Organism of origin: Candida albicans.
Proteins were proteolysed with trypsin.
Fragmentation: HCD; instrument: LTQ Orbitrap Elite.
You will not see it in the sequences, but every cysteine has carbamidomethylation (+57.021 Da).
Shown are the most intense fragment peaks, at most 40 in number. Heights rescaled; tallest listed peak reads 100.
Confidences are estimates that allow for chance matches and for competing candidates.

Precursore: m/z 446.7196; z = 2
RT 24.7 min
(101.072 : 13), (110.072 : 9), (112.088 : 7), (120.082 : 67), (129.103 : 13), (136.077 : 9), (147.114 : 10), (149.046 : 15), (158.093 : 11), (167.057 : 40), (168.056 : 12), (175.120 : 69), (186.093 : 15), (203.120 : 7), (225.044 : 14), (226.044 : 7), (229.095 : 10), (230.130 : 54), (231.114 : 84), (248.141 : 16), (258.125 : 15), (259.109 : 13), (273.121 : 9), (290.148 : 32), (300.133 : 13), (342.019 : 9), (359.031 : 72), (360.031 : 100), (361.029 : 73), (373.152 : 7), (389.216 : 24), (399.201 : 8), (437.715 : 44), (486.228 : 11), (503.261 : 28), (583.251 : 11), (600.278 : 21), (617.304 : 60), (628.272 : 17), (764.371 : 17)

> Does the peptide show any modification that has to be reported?
No, there is none to report.

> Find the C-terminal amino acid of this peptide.
That is arginine (R).

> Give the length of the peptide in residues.
It contains 7 residues.

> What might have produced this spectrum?
QFNNVDR, 99%

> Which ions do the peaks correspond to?
y1 = 175.120, immonium F = 120.082, y5 = 617.304, prec-H2O^2 = 437.715, y2 = 290.148, y4 = 503.261, y3 = 389.216, y5-NH3 = 600.278, y6 = 764.371, a2 = 248.141, b2-H2O = 258.125, a1 = 101.072, b2-NH3 = 259.109, y1-NH3 = 158.093, internal NN = 229.095, y2-NH3 = 273.121, immonium R-NH3 = 112.088, b3-NH3 = 373.152

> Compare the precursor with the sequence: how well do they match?
Taking 446.7172 as the calculated m/z, the error equals +5.3 ppm.

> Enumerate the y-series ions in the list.
y1, y2, y3, y4, y5 and y6.

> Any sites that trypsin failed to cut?
None were missed.